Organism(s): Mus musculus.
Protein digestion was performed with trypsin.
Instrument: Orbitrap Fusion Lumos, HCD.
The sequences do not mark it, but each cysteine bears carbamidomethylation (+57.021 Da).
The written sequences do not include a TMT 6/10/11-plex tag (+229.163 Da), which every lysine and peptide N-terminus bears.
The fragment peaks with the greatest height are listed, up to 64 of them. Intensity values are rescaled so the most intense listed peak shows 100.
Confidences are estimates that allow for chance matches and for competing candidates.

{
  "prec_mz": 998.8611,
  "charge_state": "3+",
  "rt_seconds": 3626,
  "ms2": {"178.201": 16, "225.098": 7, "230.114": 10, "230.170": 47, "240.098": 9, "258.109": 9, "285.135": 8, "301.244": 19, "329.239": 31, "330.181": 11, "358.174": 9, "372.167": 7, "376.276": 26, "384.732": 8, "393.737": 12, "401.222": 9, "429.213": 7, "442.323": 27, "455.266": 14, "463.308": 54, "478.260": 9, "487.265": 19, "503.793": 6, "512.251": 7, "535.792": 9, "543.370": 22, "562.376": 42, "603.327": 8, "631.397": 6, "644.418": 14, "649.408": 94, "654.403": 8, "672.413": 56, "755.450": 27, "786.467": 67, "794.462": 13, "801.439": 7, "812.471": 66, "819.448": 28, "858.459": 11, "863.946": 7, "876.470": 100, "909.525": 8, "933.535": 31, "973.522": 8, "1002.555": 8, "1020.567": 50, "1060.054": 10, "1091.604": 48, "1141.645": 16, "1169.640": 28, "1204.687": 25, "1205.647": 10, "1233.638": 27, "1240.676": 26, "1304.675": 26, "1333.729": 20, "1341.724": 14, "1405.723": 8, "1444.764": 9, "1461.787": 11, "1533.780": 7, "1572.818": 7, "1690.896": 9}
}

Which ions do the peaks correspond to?
y1 +K: 376.28
y2 +S: 463.31
y3 +V: 562.38
y4 +S: 649.41
y5 +H: 786.47
y5(2+): 393.74
y6 +F: 933.54
y7 +S: 1020.57
y8 +A: 1091.60
y9 +L: 1204.69
y10 +E: 1333.73
y11 +Q: 1461.79
y13 +TQ: 1690.90
y17(2+): 1060.05
b1 +V: 329.24
b2 +L: 442.32
b3 +T: 543.37
b4 +E: 672.41
b5 +M[+15.9949]: 819.45
b6 +G: 876.47
b7 +P: 973.52
b9 +PY: 1233.64
b10 +A: 1304.68
b11 +T: 1405.72
b12 +Q: 1533.78
y4-H2O: 631.40
y5-H2O(2+): 384.73
y7-H2O: 1002.56
y11-NH3: 1444.76
y12-NH3: 1572.82
b4-H2O: 654.40
b5-CH4SO: 755.45
b5-H2O: 801.44
b6-CH4SO: 812.47
b6-H2O: 858.46
b7-CH4SO: 909.53
b9-CH4SO: 1169.64
b10-CH4SO: 1240.68
b11-CH4SO: 1341.72
a1: 301.24
a4: 644.42
a9: 1205.65
internal HS: 225.10
internal TQ: 230.11
internal QE-H2O: 240.10
internal QE: 258.11
internal FH: 285.14
internal PPY: 358.17
internal SFH: 372.17
internal PPYA: 429.21
cleaved tag: 230.17

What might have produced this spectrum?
{"VLTEM[+15.9949]GPPYATQQELASFHSVSK": "99%"}

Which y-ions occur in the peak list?
y1, y2, y3, y4, y5, y6, y7, y8, y9, y10, y11, y13 and y17.

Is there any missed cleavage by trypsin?
Zero missed sites.

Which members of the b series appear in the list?
b1, b2, b3, b4, b5, b6, b7, b9, b10, b11 and b12.